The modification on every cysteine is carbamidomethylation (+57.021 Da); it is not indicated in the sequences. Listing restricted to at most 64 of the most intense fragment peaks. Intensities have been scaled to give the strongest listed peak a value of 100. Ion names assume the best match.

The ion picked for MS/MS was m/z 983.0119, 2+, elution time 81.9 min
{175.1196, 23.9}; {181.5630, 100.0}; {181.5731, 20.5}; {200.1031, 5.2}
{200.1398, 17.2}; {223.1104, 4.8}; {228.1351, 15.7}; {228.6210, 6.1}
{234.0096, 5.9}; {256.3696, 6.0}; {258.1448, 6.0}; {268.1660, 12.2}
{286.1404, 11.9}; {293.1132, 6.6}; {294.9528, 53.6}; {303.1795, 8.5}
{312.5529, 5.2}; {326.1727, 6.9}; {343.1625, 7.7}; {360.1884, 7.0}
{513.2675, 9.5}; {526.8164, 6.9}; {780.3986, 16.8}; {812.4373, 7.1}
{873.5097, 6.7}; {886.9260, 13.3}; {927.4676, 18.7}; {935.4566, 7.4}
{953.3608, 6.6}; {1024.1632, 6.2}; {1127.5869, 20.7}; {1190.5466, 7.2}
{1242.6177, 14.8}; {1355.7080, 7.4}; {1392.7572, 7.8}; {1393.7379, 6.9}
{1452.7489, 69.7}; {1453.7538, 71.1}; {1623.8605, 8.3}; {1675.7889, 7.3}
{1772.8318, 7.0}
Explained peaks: 1453.7538 y12+ M+1, 1452.7489 y12+, 175.1196 y1+, 1127.5869 y9+, 927.4676 y7+, 200.1398 a2+, 780.3986 y6+, 228.1351 b2+, 1242.6177 y10+, 513.2675 b4+, 343.1625 b3+, 1355.7080 y11+, 326.1727 PLD internal
Peptide matches:
#1 NLDK[Acetyl]PLDSIFFK[Acetyl]NSSR, 90%
Mods: acetylation on K4 and acetylation on K12 | Elemental formula: C88H137N23O28 | Calculated monoisotopic mass: 1964.0003 Da | Explained intensity: 46% | Bonds covered: 9 of 15 | From protein: Glycerophosphocholine acyltransferase 1 (GPC1, P48236) | Protein positions: 95-110 | Protein's organism: Saccharomyces cerevisiae

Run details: Organism(s): Saccharomyces cerevisiae. Enzyme: trypsin. Instrument used: Orbitrap Eclipse. Fragmentation used: HCD.